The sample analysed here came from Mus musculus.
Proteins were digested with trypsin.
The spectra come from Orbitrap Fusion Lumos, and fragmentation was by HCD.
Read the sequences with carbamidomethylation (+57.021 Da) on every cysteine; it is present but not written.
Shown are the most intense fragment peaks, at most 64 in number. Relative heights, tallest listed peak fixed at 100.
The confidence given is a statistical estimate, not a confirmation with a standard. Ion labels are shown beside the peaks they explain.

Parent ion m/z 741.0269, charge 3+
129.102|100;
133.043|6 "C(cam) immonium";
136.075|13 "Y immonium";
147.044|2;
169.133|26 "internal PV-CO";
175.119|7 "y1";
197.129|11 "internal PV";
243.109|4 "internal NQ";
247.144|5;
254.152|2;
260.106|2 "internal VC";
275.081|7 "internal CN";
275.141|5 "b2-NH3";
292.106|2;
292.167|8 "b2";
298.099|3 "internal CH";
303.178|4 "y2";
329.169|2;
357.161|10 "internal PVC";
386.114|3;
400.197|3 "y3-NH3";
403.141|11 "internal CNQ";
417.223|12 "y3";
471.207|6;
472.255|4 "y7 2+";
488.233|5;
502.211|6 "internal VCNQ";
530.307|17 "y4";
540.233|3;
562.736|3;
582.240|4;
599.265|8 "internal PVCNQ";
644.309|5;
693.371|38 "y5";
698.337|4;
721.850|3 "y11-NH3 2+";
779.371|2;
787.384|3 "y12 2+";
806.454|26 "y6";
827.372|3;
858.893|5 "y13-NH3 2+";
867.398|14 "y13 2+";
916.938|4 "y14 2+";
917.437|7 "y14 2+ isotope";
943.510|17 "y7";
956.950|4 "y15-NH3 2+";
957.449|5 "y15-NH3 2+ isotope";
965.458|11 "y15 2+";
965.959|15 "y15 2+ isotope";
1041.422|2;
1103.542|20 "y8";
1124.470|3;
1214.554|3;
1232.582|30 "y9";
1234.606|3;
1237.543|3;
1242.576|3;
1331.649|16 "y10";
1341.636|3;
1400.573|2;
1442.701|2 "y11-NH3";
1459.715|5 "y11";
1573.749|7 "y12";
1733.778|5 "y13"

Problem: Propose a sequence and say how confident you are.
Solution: YKPVCNQVECHLYLNQR
Assignment confidence: very high